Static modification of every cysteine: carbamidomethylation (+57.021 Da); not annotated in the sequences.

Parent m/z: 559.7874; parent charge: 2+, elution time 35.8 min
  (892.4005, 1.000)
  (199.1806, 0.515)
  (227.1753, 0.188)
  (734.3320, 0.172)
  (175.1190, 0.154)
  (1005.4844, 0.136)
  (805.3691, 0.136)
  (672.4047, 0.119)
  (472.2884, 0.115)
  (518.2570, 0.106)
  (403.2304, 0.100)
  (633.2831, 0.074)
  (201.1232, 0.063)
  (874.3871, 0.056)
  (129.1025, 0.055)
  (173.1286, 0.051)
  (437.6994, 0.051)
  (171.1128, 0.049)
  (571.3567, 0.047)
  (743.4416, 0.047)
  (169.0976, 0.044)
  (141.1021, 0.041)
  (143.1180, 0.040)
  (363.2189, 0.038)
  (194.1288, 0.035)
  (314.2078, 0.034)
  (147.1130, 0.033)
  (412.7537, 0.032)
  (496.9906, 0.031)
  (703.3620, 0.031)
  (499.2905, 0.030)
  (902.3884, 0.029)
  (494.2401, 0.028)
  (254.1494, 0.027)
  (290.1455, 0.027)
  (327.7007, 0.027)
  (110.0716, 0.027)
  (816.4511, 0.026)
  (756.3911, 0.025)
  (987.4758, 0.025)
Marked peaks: 175.1190 (y1 +R) | 290.1455 (y2 +D) | 403.2304 (y3 +L) | 518.2570 (y4 +D) | 633.2831 (y5 +N[+0.9840]) | 734.3320 (y6 +T) | 805.3691 (y7 +A) | 892.4005 (y8 +S) | 1005.4844 (y9 +L) | 227.1753 (b2 +IL) | 314.2078 (b3 +S) | 874.3871 (y8-18) | 437.6994 (y8-18^2+) | 987.4758 (y9-18) | 494.2401 (y9-18^2+) | 199.1806 (a2) | 173.1286 (int LS-28) | 201.1232 (int LS)
Proposed sequence: ILSATN[+0.9840]DLDR
Probability: 99%
Monoisotopic mass: 1117.5615 Da
Share of listed intensity explained: 75%
Bond coverage: 9 of 9
Precursor neutral mass: 1117.560 Da

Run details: The sample derives from Homo sapiens. Digestion was done with trypsin. The technique used to fragment the peptides was HCD.